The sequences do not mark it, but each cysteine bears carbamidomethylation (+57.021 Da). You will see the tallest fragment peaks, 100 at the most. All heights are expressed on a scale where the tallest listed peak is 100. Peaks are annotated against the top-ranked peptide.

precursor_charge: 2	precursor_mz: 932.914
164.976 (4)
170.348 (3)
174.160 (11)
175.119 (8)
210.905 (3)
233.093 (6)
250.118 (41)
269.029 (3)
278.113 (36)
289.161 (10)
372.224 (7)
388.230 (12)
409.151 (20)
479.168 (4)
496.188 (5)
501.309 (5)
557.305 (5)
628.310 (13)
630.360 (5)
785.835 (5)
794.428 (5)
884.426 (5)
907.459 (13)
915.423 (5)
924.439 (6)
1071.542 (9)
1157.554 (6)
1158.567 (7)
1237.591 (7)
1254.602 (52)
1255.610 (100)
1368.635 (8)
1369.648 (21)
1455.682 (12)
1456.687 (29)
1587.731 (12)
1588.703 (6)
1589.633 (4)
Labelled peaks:
- y1, 175.119
- a2, 250.118
- b2, 278.113
- y2, 289.161
- y3, 388.230
- b3, 409.151
- b4-NH3, 479.168
- b4, 496.188
- y4, 501.309
- y5, 630.360
- y7, 907.459
- y9, 1157.554
- y9 iso1, 1158.567
- y10-NH3, 1237.591
- y10, 1254.602
- y10 iso1, 1255.610
- y11, 1368.635
- y11 iso1, 1369.648
- y12, 1455.682
- y12 iso1, 1456.687
Plausible peptides:
1. NYMSNPSYNYEIVNR via the M+1 peak [tentative, 50%]
2. NYMSN(+0.98)PSYNYEIVNR [speculative, 35%]
3. something unlisted [speculative, 15%]
Deamidation and a 13C precursor both add about 1 Da.
Observed mass: 1863.813 Da (M+1 peak)

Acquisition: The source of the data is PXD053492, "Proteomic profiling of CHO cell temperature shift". Organism: Cricetulus griseus. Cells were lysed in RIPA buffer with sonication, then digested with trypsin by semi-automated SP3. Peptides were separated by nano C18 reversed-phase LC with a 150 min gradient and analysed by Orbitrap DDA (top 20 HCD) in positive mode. Recorded for this sample: strain: CHO-K1 (monoclonal antibody producing); material: cells; medium: SFM-II; treatment: temperature shift to 31 °C. Digest: trypsin. Instrument and fragmentation method: Orbitrap Eclipse, HCD.